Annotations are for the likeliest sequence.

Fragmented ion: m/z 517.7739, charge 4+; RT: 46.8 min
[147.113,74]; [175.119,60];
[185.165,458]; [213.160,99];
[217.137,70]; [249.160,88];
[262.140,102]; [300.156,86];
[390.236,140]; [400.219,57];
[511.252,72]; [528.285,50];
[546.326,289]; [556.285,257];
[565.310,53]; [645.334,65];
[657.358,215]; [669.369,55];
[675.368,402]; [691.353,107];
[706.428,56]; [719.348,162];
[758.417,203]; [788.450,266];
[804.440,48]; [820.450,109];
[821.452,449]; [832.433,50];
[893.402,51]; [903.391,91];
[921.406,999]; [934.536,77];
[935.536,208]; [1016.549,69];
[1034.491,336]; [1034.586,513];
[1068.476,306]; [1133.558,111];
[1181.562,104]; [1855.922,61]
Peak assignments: 147.11: y1+ +K, 262.14: y2+ +D, 390.24: y3+ +K, 546.33: y5+ +GV, 675.37: y6+ +E, 788.45: y7+ +L, 1855.92: y17+, 213.16: b2+ +VL, 1133.56: b11+, 657.36: y6-H2O+, 185.17: a2+, 300.16: internal LEG, 400.22: internal GVKD
Putative peptide: VLSGRPSAYSDFLEGVKDK
Est. probability: 90%
PTMs: none
Formula: C92H146N24O30
Calculated mass: 2067.0637 Da
Matched intensity: 33%
Cleavages seen: 8 of 18
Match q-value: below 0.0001
From protein: phenylalanine--tRNA ligase (pheS, A0A0B7GVG9)
Location: 252-270
Order not fixed by the main ion series: V1-L2, S3-D11, G15-V16

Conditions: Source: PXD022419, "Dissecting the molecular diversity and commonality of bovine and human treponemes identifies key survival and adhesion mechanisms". Sample conditions: organism: Treponema phagedenis; material: cell pellet. Peptides were generated by digestion with trypsin. The mass spectrometer used for acquisition was Q Exactive.